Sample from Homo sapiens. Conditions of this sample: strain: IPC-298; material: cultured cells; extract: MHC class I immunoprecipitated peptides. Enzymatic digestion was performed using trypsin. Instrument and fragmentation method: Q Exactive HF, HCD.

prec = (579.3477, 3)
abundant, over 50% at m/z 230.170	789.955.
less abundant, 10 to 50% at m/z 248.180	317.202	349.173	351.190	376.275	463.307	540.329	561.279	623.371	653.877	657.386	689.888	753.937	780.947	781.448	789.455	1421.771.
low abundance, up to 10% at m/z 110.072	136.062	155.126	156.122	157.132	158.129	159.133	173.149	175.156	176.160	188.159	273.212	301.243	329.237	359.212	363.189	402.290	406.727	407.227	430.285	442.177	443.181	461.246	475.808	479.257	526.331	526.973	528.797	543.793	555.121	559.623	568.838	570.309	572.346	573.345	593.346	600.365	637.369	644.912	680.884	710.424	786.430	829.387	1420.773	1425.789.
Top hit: [TMT6plex]-SLYK[TMT6plex]EGHSK[TMT6plex] (secure, 99%)
PTMs: a TMT 6/10/11-plex tag on the N-terminus, a TMT 6/10/11-plex tag on K4 and a TMT 6/10/11-plex tag on K9; Elemental formula: C70[13C]12H133N16[15N]3O21; Error: -1.4 ppm; Matched intensity: 34%; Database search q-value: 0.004; Residues whose order the peaks leave open: none
Ion assignments:
376.275  y1
463.307  y2
600.365  y3
657.386  y4
786.430  y5
572.346  y6 2+
653.877  y7 2+
710.424  y8 2+
317.202  b1
430.285  b2
593.346  b3
475.808  b4 2+
540.329  b5 2+
568.838  b6 2+
637.369  b7 2+
680.884  b8 2+
402.290  a2
573.345  precursor-H2O 3+
110.072  imm H
230.170  intact tag